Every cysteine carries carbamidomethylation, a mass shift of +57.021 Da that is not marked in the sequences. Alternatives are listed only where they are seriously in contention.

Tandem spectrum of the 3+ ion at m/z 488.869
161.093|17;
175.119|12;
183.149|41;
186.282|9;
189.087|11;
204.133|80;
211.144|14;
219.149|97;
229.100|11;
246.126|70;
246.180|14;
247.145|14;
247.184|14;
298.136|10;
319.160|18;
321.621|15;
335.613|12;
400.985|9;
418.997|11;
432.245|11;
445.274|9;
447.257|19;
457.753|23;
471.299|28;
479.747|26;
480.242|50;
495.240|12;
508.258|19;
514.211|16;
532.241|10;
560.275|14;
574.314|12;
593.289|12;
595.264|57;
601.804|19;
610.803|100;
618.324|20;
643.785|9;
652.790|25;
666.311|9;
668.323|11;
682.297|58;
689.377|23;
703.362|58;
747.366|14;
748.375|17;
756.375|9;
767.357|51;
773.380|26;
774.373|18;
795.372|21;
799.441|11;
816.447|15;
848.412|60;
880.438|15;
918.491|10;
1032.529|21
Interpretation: CGEEGHLSPYCR
How sure: high, 99%
Close rivals: nothing close
PTMs: only the fixed ones
Calculated mass: 1463.5922 Da
Explained intensity: 15%
Cleavages seen: 6 of 11
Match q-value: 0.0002
Observed mass: 1463.585 Da
Order not shown by the fragments: G2-E4, G5-H6, P9-C11
Annotated peaks:
* 175.119 = y_1
* 298.136 = y_4 2+
* 335.613 = b_6 2+
* 495.240 = y_8 2+
* 595.264 = y_4
* 643.785 = y_11-H2O 2+
* 652.790 = y_11 2+
* 682.297 = y_5
* 795.372 = y_6

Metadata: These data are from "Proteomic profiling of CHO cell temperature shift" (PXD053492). Source organism: Cricetulus griseus. Sample conditions: strain: CHO-K1 (monoclonal antibody producing); material: cells; medium: SFM-II; treatment: temperature shift to 31 °C. The protein sample was treated with trypsin for digestion. The instrument was Orbitrap Eclipse, and the fragmentation method was HCD.